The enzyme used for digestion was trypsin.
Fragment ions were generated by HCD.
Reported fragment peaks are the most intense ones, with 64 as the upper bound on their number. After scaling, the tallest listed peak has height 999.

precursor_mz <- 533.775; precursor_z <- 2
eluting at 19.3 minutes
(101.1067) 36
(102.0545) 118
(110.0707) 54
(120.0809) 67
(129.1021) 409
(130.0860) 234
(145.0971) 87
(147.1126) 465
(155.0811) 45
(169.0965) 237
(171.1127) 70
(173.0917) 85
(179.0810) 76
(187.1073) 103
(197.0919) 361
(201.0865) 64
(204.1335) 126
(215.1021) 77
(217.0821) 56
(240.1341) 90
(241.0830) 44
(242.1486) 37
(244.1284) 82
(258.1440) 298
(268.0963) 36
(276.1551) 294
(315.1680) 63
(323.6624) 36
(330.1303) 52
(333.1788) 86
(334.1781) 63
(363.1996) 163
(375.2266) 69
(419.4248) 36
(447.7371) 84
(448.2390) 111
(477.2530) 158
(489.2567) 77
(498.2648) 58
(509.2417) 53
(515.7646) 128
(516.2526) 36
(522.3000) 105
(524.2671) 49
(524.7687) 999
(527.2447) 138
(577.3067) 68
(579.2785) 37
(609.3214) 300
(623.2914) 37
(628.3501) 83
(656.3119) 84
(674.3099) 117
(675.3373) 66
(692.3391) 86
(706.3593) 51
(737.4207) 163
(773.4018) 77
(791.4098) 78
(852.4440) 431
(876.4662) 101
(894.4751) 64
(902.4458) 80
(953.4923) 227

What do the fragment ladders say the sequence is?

With a charge of 2+, the precursor at m/z 533.775 amounts to 1065.535 Da as a neutral molecule.

y ladder, read from the C-terminal end, beginning with water plus a proton (19.018):
y1 147.1126: +128.0948 = K
y2 276.1551: +129.0425 = E
y3 375.2266: +99.0715 = V
y4 522.3000: +147.0734 = F
y5 609.3214: +87.0214 = S
y6 737.4207: +128.0993 = K
y7 852.4440: +115.0233 = D
y8 953.4923: +101.0483 = T
From the last y ion to the whole peptide (MH+): 113.05 = A with the terminal +42.01

b series, reading in from the N-terminus, initial value a proton (1.007):
b2 215.1021: +214.0948 = a gap consistent with D + V
b3 330.1303: +115.0282 = D

The peptide that matches is [Acetyl]-ATDKSFVEK, with a calculated mass of 1065.534 Da.

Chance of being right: 99%
Assignments:
524.7687 → parent-H2O 2+
147.1126 → y1
852.4440 → y7
129.1021 → y1-H2O
197.0919 → b2-H2O
609.3214 → y5
258.1440 → y2-H2O
276.1551 → y2
130.0860 → y1-NH3
953.4923 → y8
363.1996 → int. KSF
737.4207 → y6
477.2530 → y8 2+
527.2447 → b5-H2O
102.0545 → immonium E
674.3099 → b6-H2O
522.3000 → y4
187.1073 → a2
244.1284 → int. DK
215.1021 → b2
375.2266 → y3
120.0809 → immonium F
334.1781 → int. SFV
217.0821 → int. TD
330.1303 → b3
101.1067 → immonium K